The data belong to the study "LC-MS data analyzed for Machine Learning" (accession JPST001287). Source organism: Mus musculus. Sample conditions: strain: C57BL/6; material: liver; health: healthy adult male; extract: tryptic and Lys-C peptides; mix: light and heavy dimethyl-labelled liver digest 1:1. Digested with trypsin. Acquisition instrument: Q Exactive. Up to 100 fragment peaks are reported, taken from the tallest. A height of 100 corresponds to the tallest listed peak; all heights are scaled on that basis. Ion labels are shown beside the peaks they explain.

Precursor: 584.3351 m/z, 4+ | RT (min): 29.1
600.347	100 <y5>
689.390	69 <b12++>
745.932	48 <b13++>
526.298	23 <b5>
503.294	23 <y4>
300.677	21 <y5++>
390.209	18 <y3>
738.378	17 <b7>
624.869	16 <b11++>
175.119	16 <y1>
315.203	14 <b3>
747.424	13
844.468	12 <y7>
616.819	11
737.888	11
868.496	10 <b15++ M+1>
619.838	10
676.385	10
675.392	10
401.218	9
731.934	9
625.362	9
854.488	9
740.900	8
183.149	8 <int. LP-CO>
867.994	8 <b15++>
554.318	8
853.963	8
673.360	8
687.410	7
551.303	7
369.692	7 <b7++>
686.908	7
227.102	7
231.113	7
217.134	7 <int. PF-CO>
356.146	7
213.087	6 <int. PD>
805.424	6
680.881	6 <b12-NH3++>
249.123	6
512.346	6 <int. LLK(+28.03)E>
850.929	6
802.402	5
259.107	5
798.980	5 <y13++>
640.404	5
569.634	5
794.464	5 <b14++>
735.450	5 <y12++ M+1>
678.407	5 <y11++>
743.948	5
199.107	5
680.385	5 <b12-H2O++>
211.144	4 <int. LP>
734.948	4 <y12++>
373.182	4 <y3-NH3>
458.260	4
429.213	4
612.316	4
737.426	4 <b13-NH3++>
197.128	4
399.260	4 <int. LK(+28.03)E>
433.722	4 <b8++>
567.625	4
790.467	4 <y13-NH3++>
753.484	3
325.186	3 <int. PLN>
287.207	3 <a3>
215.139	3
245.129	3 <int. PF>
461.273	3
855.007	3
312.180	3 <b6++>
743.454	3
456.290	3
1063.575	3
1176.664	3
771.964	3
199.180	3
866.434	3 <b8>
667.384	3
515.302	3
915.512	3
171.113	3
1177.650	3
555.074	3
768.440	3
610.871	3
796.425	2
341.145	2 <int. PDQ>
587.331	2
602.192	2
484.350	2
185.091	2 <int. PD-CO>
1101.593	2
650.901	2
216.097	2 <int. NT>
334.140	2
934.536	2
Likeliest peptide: TGK(+28.03)PNPDQLLK(+28.03)ELPFPLNTR 0.85
Mods: dimethylation on K3 and dimethylation on K11
Formula: C107H176N28O30
Theoretical neutral mass: 2333.3107 Da
Precursor mass error: +0.2 ppm
Share of listed intensity explained: 62%
Bond coverage: 14 of 19
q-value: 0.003
Organism: Mus musculus
Measured neutral mass: 2333.311 Da
Stretches of unproven order: T1-K3, P4-N5, L10-K11, N18-T19